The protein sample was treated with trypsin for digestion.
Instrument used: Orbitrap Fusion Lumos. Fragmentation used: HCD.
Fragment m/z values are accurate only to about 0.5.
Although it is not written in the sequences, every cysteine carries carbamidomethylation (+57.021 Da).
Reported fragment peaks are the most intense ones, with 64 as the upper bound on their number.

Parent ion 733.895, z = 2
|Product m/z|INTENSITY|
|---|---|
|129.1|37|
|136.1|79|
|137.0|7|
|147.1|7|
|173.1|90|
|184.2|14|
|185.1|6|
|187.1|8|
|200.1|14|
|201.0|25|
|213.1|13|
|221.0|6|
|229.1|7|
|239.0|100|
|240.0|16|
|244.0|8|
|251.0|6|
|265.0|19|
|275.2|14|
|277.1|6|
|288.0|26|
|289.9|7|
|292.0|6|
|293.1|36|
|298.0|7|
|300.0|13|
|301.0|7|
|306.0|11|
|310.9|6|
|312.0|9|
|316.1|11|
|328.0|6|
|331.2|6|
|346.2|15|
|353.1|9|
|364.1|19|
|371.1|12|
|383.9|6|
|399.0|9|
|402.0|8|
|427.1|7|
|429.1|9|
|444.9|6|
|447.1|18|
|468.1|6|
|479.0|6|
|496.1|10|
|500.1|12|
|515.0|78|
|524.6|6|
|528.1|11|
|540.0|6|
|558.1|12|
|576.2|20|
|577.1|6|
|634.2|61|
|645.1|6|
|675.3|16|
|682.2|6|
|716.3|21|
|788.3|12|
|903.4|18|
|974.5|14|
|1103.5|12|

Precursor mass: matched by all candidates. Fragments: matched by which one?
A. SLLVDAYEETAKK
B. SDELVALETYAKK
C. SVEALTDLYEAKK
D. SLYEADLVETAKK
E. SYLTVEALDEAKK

Chosen: D (SLYEADLVETAKK). b and y ions with a match: 10 for A, 5 for B, 8 for C, 13 for D and 7 for E.

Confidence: high
Assigned peaks: 173.1 [a2] | 136.1 [Imm-Y] | 634.2 [y11^2] | 129.1 [y1-H2O] | 201.0 [b2] | 576.2 [y5] | 364.1 [b3] | 903.4 [y8] | 447.1 [y4] | 675.3 [y6] | 346.2 [y3] | 974.5 [y9] | 275.2 [y2] | 1103.5 [y10 or b10-H2O] | 788.3 [y7] | 147.1 [y1] | 577.1 [y5 M+1]